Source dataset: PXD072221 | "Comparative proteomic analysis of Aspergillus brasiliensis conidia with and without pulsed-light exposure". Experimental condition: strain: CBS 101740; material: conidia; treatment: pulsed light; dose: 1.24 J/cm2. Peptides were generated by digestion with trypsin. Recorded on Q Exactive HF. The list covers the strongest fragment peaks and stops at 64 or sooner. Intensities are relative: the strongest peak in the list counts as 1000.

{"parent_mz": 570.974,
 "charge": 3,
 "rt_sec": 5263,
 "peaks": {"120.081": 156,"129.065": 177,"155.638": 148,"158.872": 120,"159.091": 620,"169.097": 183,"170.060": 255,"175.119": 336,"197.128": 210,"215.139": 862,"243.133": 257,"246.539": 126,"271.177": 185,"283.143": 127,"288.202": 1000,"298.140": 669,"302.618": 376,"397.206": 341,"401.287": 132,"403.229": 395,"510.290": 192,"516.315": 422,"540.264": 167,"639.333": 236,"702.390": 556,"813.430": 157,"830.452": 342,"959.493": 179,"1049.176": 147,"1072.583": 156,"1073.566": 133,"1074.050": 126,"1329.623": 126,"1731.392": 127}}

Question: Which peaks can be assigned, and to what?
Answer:
| m/z | ion |
|---|---|
| 175.119 | y1 |
| 288.202 | y2 |
| 403.229 | y3 |
| 516.315 | y4 |
| 702.390 | y5 |
| 830.452 | y6 |
| 959.493 | y7 |
| 1072.583 | y8 |
| 243.133 | b2 |
| 540.264 | b5 |
| 639.333 | b6 |
| 271.177 | y2-NH3 |
| 813.430 | y6-NH3 |
| 215.139 | a2 |
| 169.097 | internal PA |
| 298.140 | internal PAE |
| 397.206 | internal PAEV |
| 510.290 | internal PAEVL |
| 159.091 | immonium W |

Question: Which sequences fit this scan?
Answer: EIPAEVLEQWLDLR (0.99)

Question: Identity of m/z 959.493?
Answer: m/z 959.493 is identified as y7, representing the last 7 residues (EQWLDLR), charge 1+.

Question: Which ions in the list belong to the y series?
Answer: y1, y2, y3, y4, y5, y6, y7 and y8.

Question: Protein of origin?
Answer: Eukaryotic translation initiation factor 3 subunit K (ASPBRDRAFT_196149, A0A1L9UJZ5), residues 176 to 189.

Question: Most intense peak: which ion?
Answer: That's y2 at m/z 288.202, in other words the last 2 residues (LR), charge 1+.